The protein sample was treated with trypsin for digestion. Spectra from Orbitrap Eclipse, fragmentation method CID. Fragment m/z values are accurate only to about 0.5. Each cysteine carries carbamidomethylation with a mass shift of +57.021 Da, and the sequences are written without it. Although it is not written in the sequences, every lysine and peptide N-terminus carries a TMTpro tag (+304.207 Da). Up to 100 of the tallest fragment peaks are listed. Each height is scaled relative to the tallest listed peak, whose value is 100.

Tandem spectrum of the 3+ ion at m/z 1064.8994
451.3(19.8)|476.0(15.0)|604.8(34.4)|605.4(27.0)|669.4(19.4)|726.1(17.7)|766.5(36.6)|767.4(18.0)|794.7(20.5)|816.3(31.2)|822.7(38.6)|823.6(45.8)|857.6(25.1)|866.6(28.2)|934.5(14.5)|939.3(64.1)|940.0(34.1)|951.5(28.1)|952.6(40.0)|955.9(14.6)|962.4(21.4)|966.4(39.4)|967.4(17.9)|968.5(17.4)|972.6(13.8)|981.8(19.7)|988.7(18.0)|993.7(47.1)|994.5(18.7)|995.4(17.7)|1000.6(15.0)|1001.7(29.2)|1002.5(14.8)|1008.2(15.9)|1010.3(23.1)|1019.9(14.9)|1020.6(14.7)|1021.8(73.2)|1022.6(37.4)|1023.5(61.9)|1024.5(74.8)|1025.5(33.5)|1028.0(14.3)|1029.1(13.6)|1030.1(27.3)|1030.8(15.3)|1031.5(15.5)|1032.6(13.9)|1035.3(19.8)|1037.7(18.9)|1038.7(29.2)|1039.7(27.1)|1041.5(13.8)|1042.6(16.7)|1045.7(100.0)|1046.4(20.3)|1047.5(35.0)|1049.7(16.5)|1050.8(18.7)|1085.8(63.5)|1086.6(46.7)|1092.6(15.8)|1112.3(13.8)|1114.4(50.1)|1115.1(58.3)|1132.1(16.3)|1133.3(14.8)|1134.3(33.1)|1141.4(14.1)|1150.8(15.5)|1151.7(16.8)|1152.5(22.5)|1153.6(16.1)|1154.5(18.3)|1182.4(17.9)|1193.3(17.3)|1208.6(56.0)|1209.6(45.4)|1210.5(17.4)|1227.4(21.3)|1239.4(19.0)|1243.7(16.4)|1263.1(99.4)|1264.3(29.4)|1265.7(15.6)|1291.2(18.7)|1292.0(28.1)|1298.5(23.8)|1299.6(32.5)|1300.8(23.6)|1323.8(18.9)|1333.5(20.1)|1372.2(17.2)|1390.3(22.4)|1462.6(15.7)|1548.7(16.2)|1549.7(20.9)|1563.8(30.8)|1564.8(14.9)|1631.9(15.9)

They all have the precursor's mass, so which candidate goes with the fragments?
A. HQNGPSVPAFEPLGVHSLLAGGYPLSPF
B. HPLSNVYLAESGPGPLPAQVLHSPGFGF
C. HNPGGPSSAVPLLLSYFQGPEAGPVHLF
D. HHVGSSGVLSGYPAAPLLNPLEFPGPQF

C, sequence HNPGGPSSAVPLLLSYFQGPEAGPVHLF. A count of matched b and y ions gives 6 for A, 5 for B, 22 for C and 8 for D.

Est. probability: 0.99
Annotation:
604.8 → b10(2+)
669.4 → y6
766.5 → b13(2+)
866.6 → b15(2+)
934.5 → b7-NH3
951.5 → b7
966.4 → y9
967.4 → y9+i
1021.8 → b17(2+)
1023.5 → y10
1042.6 → y19(2+)
1085.8 → b18(2+)
1092.6 → b9-NH3
1114.4 → b19(2+)
1151.7 → y11
1208.6 → b10
1209.6 → b10+i
1227.4 → b21(2+)
1263.1 → b22(2+)
1291.2 → b23(2+)
1298.5 → y12
1548.7 → y14